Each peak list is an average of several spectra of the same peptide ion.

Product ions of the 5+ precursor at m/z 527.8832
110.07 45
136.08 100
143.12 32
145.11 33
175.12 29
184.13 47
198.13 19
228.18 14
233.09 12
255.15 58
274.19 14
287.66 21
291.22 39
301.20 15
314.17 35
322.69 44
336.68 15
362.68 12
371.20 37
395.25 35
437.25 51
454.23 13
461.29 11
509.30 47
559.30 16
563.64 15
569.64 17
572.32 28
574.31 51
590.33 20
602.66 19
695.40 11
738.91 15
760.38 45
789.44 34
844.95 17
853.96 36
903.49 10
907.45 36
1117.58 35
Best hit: (itraq4)-IHNYSAVETSK(itraq4)PLFGEHYVR (confident, 99%)
Mods: an iTRAQ 4-plex tag on the N-terminus and an iTRAQ 4-plex tag on K11; Chemical formula: C115[13C]6H183N31[15N]2O33; Monoisotopic mass: 2634.3798 Da; Intensity explained: 75%
Labelled peaks:
110.07 45 [immonium H]
136.08 100 [immonium Y]
143.12 32 [?]
145.11 33 [tag ion]
175.12 29 [y1]
184.13 47 [?]
198.13 19 [b2++]
228.18 14 [?]
233.09 12 [?]
255.15 58 [b3++]
274.19 14 [y2]
287.66 21 [y4++]
291.22 39 [?]
301.20 15 [?]
314.17 35 [?]
322.69 44 [?]
336.68 15 [b4++]
362.68 12 [?]
371.20 37 [b5-H2O++]
395.25 35 [b2]
437.25 51 [y3]
454.23 13 [y7++]
461.29 11 [TSK(itraq4) internal]
509.30 47 [b3]
559.30 16 [y9++]
563.64 15 [?]
569.64 17 [y13+++]
572.32 28 [?]
574.31 51 [y4]
590.33 20 [ETSK(itraq4) internal]
602.66 19 [y14+++]
695.40 11 [y10++]
738.91 15 [y11++]
760.38 45 [y6]
789.44 34 [y12++]
844.95 17 [y13-H2O++]
853.96 36 [y13++]
903.49 10 [y14++]
907.45 36 [y7]
1117.58 35 [y9]

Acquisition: The sample was obtained from Plasmodium falciparum. Fragmentation: HCD.